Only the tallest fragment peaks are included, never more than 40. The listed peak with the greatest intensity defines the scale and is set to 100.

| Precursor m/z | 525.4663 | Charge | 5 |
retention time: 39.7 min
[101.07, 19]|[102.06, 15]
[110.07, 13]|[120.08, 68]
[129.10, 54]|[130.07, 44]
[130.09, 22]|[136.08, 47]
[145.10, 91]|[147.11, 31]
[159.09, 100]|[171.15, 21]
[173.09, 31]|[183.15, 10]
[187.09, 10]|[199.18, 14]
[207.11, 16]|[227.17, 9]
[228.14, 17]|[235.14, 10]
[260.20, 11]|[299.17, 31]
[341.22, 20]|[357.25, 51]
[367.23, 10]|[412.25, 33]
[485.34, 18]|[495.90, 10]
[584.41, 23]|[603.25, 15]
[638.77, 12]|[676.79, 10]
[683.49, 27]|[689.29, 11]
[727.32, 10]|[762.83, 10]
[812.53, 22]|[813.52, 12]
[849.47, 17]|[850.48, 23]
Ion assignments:
ion	m/z
y1 +K	147.11
y2 +L	260.20
y3 +P	357.25
y4 +K	485.34
y5 +V	584.41
y6 +V	683.49
y7 +E	812.53
b2 +TA	173.09
b13++	689.29
b14++ +F	762.83
y1-H2O	129.10
y1-NH3	130.09
a2	145.10
E immonium	102.06
H immonium	110.07
F immonium	120.08
Y immonium	136.08
W immonium	159.09
Best match: TAAYGHFGRDDADFTWEVVKPLK
Probability correct: 90%
Next best: none
Chemical formula: C121H175N31O35; Calculated mass: 2622.2867 Da; Explained intensity: 63%; Cleavages seen: 10 of 22; Neutral mass: 2622.295 Da; Order taken from the database: T1-A2, A3-D13, T15-W16

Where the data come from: Material from Arabidopsis thaliana was analysed. Sample conditions: strain: Col-0; material: seedling nuclei; time: 15-day-old seedlings; medium: MS medium with 1% sucrose; extract: nuclear protein extract. Digestion protease: trypsin. Spectrometer: Q Exactive Plus.